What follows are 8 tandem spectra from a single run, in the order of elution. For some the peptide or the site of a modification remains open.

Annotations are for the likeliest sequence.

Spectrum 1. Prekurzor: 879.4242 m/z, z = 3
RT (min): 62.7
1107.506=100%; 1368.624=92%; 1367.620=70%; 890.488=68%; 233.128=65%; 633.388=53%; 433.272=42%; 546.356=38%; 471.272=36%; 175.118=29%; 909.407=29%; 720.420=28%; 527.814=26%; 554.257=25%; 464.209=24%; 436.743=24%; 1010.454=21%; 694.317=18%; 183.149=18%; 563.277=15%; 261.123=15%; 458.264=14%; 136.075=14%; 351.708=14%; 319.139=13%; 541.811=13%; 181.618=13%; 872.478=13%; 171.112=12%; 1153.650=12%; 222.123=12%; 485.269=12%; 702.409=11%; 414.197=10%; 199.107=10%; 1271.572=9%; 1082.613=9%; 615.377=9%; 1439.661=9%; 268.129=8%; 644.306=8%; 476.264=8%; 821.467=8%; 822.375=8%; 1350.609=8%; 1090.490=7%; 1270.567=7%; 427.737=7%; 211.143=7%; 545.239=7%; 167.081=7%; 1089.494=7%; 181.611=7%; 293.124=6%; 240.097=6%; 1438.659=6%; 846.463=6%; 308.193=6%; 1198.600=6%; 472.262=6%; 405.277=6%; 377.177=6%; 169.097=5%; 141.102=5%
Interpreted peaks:
- y1, 175.12
- y3, 377.18
- y4, 464.21
- y5, 563.28
- y6, 694.32
- y7, 822.38
- y8, 909.41
- y9, 1010.45
- y10, 1107.51
- y10^2, 554.26
- y11, 1270.57
- y12, 1367.62
- y13, 1438.66
- b1, 433.27
- b2, 546.36
- b3, 633.39
- b4, 720.42
- b5, 821.47
- b8, 1198.60
- y10-18, 1089.49
- y10-17, 1090.49
- b3-18, 615.38
- b4-18, 702.41
- b6-98, 890.49
- a1, 405.28
- int. AP-28, 141.10
- int. AP, 169.10
- int. PT-28, 171.11
- int. PL-28, 183.15
- int. PT, 199.11
- int. PL, 211.14
- int. PY-28, 233.13
- int. PY, 261.12
- int. PTSQ, 414.20
- int. PTSQM, 545.24
- int. PTSQMV, 644.31
- imm. Y, 136.08
- y11 M+1, 1271.57
- y12 M+1, 1368.62
- y13 M+1, 1439.66
Likeliest peptide: [+304.2071]-QLSSTS[+79.9663]PLAPYPTSQMVSSDR (prob. 98%)
Backbone bonds with an ion: 17 of 20 | From protein: CREB-regulated transcription coactivator 3 (CRTC3, Q6UUV7) | Position in protein: 408-428

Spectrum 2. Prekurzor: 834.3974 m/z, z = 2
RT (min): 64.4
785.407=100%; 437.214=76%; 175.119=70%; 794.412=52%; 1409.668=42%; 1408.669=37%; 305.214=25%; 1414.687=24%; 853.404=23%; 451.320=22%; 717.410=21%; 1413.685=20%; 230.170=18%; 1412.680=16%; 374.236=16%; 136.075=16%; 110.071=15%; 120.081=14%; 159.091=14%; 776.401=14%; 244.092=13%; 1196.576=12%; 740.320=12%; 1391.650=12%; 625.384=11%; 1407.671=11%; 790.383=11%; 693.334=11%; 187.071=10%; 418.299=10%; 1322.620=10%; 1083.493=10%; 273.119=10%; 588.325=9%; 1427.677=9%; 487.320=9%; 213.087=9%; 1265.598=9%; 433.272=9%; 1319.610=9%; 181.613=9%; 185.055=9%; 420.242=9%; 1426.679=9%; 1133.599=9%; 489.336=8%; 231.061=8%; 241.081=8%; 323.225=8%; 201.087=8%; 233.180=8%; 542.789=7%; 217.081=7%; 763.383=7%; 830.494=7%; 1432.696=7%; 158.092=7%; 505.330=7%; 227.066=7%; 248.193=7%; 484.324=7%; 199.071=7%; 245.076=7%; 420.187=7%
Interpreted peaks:
- y1, 175.12
- y3, 437.21
- y6, 740.32
- y7, 853.40
- y9, 1083.49
- y10, 1196.58
- y1-17, 158.09
- y2-17, 273.12
- y3-17, 420.19
- b2-98, 487.32
- b4-98, 717.41
- b5-98, 830.49
- b8-98, 1133.60
- precursor-98^2, 785.41
- imm. F, 120.08
- whole tag, 305.21
Likeliest peptide: [+304.2071]-S[+79.9663]LTEISTDFDR (prob. 99%)
Backbone bonds with an ion: 6 of 10 | From protein: Ubiquitin carboxyl-terminal hydrolase CYLD (CYLD, Q9NQC7) | Position in protein: 387-397

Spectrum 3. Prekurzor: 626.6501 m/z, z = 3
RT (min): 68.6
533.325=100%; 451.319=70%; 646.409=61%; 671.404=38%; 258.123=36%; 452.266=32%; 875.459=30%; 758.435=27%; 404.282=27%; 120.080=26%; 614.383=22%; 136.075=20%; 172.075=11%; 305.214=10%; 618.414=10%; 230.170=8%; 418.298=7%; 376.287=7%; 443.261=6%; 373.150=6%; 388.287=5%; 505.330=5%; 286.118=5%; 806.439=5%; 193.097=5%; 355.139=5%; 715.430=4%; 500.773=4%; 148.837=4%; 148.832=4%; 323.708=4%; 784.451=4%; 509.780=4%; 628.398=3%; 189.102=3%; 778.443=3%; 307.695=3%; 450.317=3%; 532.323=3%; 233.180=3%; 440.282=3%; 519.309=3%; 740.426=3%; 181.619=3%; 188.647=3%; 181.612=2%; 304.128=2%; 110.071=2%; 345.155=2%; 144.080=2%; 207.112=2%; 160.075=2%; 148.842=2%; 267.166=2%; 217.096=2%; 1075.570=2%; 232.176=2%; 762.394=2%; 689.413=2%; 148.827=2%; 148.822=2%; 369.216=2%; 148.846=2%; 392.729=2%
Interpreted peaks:
- y1, 451.32
- y2, 614.38
- y2^2, 307.70
- y3, 671.40
- y4, 758.44
- b1, 404.28
- b2, 533.33
- b3, 646.41
- b4, 806.44
- y4-18, 740.43
- b3-18, 628.40
- b5-98, 875.46
- a1, 376.29
- a2, 505.33
- a3, 618.41
- a4, 778.44
- imm. F, 120.08
- imm. Y, 136.08
- whole tag, 305.21
Likeliest peptide: [+304.2071]-VELC[+57.0215]S[+79.9663]FSGYK[+304.2071] (prob. 99%)
Backbone bonds with an ion: 8 of 9 | From protein: Large ribosomal subunit protein eL24 (RPL24, P83731) | Position in protein: 3-12

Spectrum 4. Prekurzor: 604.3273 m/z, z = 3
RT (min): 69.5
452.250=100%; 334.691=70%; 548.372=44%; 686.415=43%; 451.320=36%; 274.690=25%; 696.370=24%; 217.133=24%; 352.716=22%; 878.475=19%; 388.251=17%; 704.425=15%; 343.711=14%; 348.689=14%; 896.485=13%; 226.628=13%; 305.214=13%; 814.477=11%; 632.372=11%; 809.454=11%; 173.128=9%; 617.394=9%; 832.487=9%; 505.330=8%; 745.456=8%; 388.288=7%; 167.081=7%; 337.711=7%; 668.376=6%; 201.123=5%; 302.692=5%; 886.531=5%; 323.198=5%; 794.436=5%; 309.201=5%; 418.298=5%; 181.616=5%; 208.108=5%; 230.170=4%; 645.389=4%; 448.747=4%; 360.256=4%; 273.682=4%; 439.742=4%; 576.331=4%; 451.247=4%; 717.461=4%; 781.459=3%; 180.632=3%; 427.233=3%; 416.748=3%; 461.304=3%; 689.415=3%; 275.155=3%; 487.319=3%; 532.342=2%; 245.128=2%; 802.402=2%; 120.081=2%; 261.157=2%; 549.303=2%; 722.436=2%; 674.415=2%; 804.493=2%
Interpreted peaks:
- y1, 451.32
- y2, 548.37
- y2^2, 274.69
- y4, 802.40
- b1, 452.25
- b2, 549.30
- b3, 696.37
- b4, 809.45
- b5, 896.49
- y3-98, 617.39
- y3-98^2, 309.20
- y4-98, 704.43
- y4-98^2, 352.72
- b3-64, 632.37
- b4-64, 745.46
- b5-64, 832.49
- b5-18, 878.48
- a3, 668.38
- a4, 781.46
- int. LS-28, 173.13
- int. LS, 201.12
- int. PF-28, 217.13
- int. PF, 245.13
- int. FL, 261.16
- imm. F, 120.08
- whole tag, 305.21
Likeliest peptide: [+304.2071]-M[+15.9949]PFLSISS[+79.9663]PK[+304.2071] (prob. 98%)
Backbone bonds with an ion: 8 of 9 | From protein: Neuroblast differentiation-associated protein AHNAK (AHNAK, Q09666) | Position in protein: 3405-3414

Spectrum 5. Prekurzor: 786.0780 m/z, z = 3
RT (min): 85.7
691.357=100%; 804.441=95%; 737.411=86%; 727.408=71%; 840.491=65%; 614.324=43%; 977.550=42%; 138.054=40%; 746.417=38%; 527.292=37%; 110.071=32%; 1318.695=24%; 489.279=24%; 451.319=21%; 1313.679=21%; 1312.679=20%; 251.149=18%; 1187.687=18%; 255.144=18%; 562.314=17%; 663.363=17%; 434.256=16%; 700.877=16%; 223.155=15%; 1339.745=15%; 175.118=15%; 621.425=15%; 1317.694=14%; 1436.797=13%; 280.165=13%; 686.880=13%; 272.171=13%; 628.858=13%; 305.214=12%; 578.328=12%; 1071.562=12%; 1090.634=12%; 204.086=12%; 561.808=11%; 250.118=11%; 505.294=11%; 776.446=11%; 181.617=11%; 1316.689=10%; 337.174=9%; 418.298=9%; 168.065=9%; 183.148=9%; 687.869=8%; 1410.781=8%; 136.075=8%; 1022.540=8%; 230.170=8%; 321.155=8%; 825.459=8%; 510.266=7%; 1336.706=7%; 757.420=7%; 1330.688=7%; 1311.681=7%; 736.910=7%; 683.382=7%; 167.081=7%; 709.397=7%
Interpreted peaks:
- y1, 175.12
- y2, 272.17
- y5, 527.29
- y6, 614.32
- y7, 727.41
- y8, 840.49
- y9, 977.55
- y9^2, 489.28
- y10, 1090.63
- y11, 1187.69
- b1, 434.26
- b2, 505.29
- b3, 562.31
- b4, 691.36
- b5, 804.44
- y2-17, 255.14
- y5-17, 510.27
- y7-18, 709.40
- y12-98^2, 628.86
- b8-98, 1071.56
- a4, 663.36
- a5, 776.45
- int. LH-28, 223.16
- int. LH, 251.15
- imm. H, 110.07
- whole tag, 305.21
Likeliest peptide: [+304.2071]-EAGELPTS[+79.9663]PLHLLSPGTPR (prob. 98%)
Backbone bonds with an ion: 14 of 18 | From protein: Lethal(3)malignant brain tumor-like protein 2 (L3MBTL2, Q969R5) | Position in protein: 60-78

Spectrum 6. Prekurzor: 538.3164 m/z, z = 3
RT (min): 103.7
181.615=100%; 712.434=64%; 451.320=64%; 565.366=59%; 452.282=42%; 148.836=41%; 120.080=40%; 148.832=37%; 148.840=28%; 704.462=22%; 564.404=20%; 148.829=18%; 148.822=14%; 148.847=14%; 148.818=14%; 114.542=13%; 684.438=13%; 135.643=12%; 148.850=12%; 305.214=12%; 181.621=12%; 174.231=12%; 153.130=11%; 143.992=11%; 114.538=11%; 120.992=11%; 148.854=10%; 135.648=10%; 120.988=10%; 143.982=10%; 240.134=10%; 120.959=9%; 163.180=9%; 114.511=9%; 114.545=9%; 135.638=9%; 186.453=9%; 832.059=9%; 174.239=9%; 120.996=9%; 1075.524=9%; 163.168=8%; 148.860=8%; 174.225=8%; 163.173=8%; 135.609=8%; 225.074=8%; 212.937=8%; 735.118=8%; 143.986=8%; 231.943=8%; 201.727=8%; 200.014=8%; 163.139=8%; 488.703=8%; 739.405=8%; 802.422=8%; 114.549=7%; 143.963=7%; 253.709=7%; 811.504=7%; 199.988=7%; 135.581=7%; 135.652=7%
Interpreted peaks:
- y1, 451.32
- y2, 564.40
- b1, 452.28
- b2, 565.37
- b3, 712.43
- b4, 811.50
- y4-98, 704.46
- a3, 684.44
- imm. F, 120.08
- whole tag, 305.21
Likeliest peptide: [+304.2071]-FIFVGT[+79.9663]LK[+304.2071] (prob. 99%)
Backbone bonds with an ion: 6 of 7 | From protein: OTU domain-containing protein 7B (OTUD7B, Q6GQQ9) | Position in protein: 609-616

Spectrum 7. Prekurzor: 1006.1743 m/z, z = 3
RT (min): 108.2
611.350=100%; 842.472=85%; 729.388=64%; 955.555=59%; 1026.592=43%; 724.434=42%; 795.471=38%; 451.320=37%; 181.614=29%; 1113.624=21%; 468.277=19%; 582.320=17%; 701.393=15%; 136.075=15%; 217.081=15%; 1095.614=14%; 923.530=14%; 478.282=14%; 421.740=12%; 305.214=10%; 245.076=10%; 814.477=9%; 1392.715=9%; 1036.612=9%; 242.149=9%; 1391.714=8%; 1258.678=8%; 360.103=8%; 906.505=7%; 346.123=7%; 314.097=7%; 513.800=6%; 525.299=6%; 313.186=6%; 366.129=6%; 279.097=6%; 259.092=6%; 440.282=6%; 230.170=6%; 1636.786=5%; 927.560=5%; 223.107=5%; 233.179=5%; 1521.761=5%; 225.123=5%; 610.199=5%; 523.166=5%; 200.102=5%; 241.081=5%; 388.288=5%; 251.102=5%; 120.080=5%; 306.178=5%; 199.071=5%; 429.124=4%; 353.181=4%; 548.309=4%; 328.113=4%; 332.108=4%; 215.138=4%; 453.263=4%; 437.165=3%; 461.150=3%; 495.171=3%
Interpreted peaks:
- y1, 451.32
- y2, 611.35
- y2^2, 306.18
- y3, 724.43
- y4, 795.47
- y5, 923.53
- y6, 1036.61
- b1, 468.28
- b2, 525.30
- b3, 582.32
- b4, 729.39
- b5, 842.47
- b6, 955.56
- b7, 1026.59
- b8, 1113.62
- b10, 1391.71
- y5-17, 906.51
- b8-18, 1095.61
- b9-18, 1258.68
- a1, 440.28
- a4, 701.39
- a5, 814.48
- a6, 927.56
- int. SE-18, 199.07
- int. QA, 200.10
- int. SE, 217.08
- int. SY-28, 223.11
- int. EE-18, 241.08
- int. LQ, 242.15
- int. DE, 245.08
- int. SY, 251.10
- int. EE, 259.09
- int. YD, 279.10
- int. LQA, 313.19
- int. EDS-18, 314.10
- int. SEE-18, 328.11
- int. EDS, 332.11
- int. SEE, 346.12
- int. DED, 360.10
- int. SYD, 366.13
- int. ASYD, 437.17
- int. EDSE, 461.15
- int. SYDE, 495.17
- int. YDED, 523.17
- imm. F, 120.08
- imm. Y, 136.08
- whole tag, 305.21
- b10 M+1, 1392.72
Likeliest peptide: [+304.2071]-YGGFLLASYDEDSEELQAIC[+57.0215]K[+304.2071] (prob. 99%)
Backbone bonds with an ion: 15 of 20 | From protein: DNA ligase 1 (LIG1, P18858) | Position in protein: 775-795

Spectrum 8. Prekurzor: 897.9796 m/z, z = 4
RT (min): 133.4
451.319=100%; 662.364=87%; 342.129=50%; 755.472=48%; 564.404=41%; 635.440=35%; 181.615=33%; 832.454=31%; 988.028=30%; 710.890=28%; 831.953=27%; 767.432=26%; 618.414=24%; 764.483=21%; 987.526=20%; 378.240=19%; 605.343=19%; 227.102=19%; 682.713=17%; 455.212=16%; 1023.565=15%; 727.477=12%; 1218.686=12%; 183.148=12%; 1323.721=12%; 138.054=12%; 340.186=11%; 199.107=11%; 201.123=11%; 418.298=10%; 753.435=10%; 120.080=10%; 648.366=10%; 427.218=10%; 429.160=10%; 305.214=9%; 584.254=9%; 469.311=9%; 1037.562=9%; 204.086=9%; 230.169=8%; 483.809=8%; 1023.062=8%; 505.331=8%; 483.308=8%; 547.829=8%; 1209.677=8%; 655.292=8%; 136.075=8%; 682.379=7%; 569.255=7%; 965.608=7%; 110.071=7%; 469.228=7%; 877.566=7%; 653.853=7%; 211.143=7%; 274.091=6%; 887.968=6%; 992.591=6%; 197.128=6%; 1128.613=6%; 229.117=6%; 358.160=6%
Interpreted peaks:
- y1, 451.32
- y2, 564.40
- y3, 635.44
- y4, 764.48
- y5, 877.57
- y6, 992.59
- y8, 1218.69
- b1, 418.30
- b2, 505.33
- b3, 618.41
- b4, 755.47
- b4^2, 378.24
- b6, 965.61
- b6^2, 483.31
- b7^2, 547.83
- b8, 1209.68
- b8^2, 605.34
- b9, 1323.72
- b9^2, 662.36
- b10^2, 710.89
- b11^2, 767.43
- b12^2, 831.95
- b9-17^2, 653.85
- b13-17^2, 887.97
- b15-98^2, 987.53
- a4, 727.48
- int. PI-28, 183.15
- int. PE-28, 199.11
- int. SL, 201.12
- int. PI, 211.14
- int. PE, 227.10
- int. DL, 229.12
- int. PIE, 340.19
- int. PED, 342.13
- int. IED, 358.16
- int. LSPE, 427.22
- int. SPED, 429.16
- int. PIED, 455.21
- int. PIEE, 469.23
- int. PIEDN, 569.26
- int. PEDLE, 584.25
- int. PEDLEA, 655.29
- imm. H, 110.07
- whole tag, 305.21
- b6^2 M+1, 483.81
- b12^2 M+1, 832.45
- b15-98^2 M+1, 988.03
Likeliest peptide: [+304.2071]-ISLHPIEDNPIEEIS[+79.9663]VLSPEDLEAIK[+304.2071] (prob. 75%); alternatively [+304.2071]-ISLHPIEDNPIEEISVLS[+79.9663]PEDLEAIK[+304.2071] (prob. 25%)
From protein: Structural maintenance of chromosomes protein 4 (SMC4, Q9NTJ3) | Position in protein: 1042-1067

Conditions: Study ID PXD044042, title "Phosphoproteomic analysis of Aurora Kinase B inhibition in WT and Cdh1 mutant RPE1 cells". Sample origin: Homo sapiens. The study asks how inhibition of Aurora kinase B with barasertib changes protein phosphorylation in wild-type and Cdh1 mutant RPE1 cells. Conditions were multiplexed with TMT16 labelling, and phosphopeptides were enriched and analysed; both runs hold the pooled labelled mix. Recorded for this sample: strain: RPE1; material: cells; tmt mix: wild type and Cdh1 mutant, barasertib and untreated. The sample was digested using trypsin. Peptides were fragmented with HCD and the spectra were recorded on Orbitrap Eclipse.